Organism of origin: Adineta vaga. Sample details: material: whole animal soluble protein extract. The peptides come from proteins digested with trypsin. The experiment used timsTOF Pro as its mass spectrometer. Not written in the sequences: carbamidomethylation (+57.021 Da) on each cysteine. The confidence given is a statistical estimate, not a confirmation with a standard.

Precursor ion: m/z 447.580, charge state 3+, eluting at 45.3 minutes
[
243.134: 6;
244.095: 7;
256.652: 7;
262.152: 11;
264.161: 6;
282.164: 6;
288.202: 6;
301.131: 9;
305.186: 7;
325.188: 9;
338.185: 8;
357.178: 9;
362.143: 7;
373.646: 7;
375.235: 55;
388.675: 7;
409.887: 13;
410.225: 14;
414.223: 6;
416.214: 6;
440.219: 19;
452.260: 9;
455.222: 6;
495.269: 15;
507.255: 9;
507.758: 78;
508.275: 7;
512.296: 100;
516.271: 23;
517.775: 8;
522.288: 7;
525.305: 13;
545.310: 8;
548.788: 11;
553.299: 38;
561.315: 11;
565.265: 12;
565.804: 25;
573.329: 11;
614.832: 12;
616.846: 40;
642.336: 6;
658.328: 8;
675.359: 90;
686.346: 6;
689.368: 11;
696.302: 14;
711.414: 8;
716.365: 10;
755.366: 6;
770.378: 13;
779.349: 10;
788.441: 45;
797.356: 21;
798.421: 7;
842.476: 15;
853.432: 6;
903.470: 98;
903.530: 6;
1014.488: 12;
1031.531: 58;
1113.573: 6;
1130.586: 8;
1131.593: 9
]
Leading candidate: IPVQDLYHLSR - 99%
Modified residues: none; Matched intensity: 69%; Backbone bonds with an ion: 9 of 10
What each peak is: 244.095 QD internal; 256.652 y(4)++; 262.152 y(2); 301.131 YH internal; 325.188 PVQ internal; 338.185 y(5)++; 357.178 QDL internal; 375.235 y(3); 409.887 y(10)+++; 410.225 y(10)+++ 13C; 440.219 PVQD internal; 495.269 y(4)-NH3; 507.758 y(8)-NH3++; 512.296 y(4); 516.271 y(8)++; 525.305 a(5); 553.299 b(5); 565.804 y(9)++; 658.328 y(5)-NH3; 675.359 y(5); 716.365 PVQDLY internal; 788.441 y(6); 903.470 y(7); 1031.531 y(8); 1113.573 y(9)-NH3; 1130.586 y(9); 1131.593 y(9) 13C